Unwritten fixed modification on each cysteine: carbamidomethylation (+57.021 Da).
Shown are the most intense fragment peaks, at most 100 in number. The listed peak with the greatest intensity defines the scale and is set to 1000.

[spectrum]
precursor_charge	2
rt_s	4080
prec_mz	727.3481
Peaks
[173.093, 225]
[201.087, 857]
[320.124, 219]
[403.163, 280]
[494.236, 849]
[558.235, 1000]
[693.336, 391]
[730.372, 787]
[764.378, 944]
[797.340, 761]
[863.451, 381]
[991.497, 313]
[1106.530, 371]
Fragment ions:
a(2) 173.093
b(2) 201.087
internal FDG 320.124
y(7) 693.336
y(8) 764.378
y(9) 863.451
y(11) 991.497
y(12) 1106.530
Plausible peptides:
1. AEFDGAVASSEATAK 0.90
PTMs: none; Formula: C61H96N16O25; Error: +5.8 ppm; Matched intensity: 50%; Backbone bonds with an ion: 6 of 14; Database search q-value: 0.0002; Observed mass: 1452.682 Da; Stretches of unproven order: A1-E2, G5-A6, S9-K15

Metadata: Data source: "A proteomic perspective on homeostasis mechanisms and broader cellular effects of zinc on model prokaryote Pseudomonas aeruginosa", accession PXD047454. Sample: Pseudomonas aeruginosa PAO1. Proteomic study of how zinc availability affects Pseudomonas aeruginosa, comparing cultures grown in M9 minimal medium with or without 14.2 µM added Zn2+. Strain MPAO1 and a cntM knockout unable to make the zinc-complexing metabolite pseudopaline were used, with biological triplicates analysed by both DDA and DIA. Experimental condition: material: cells; medium: M9 minimal medium; time: 16 h (mid-log phase). Protease used: trypsin. Spectra were acquired on Q Exactive.